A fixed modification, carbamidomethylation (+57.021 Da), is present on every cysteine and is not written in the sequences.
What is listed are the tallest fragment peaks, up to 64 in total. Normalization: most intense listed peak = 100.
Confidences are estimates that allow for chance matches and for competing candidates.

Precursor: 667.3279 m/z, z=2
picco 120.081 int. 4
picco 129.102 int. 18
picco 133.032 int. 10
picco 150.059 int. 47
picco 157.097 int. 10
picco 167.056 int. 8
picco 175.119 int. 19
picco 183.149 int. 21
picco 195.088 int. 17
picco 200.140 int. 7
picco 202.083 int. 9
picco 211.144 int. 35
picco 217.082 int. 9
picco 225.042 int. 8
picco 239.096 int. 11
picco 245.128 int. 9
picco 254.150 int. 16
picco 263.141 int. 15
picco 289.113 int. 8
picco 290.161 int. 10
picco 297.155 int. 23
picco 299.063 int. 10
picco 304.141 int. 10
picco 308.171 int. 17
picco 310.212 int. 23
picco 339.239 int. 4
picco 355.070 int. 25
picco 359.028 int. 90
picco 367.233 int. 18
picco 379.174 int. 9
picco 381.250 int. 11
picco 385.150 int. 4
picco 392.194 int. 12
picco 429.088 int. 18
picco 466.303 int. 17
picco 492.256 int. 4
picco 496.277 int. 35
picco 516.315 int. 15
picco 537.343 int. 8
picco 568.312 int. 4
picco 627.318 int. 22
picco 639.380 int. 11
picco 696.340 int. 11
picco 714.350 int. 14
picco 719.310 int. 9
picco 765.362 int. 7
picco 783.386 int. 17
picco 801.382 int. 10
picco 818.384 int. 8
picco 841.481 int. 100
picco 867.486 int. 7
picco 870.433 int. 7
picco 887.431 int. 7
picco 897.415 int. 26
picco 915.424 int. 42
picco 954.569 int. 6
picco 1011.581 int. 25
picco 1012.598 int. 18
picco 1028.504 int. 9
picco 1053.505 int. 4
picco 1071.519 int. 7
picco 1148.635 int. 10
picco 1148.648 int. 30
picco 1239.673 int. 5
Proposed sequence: GVPLVADMSSNIM
Chance of being right: 0.99
Mods: none | Monoisotopic mass: 1332.6418 Da | Mass error: -0.4 ppm | Matched intensity: 16% | Backbone bonds with an ion: 8 of 12 | Termini: one end was not made by the enzyme
Marked peaks: 129.102 is a2, 150.059 is y1, 157.097 is b2, 254.150 is b3, 263.141 is y2, 339.239 is a4, 367.233 is b4, 466.303 is b5, 537.343 is b6, 870.433 is b9, 1053.505 is b11-H2O, 1071.519 is b11

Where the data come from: The study covers Spodoptera frugiperda and Trichoplusia ni. Sample conditions: strain: High Five; material: cells; extract: tryptic peptides, high pH reversed-phase prefractionated; method: MaxQuant Andromeda peak list, HCD FTMS. Protease for the digest: trypsin. Fragment peaks have been charge-reduced to 1+ wherever their charge could be determined.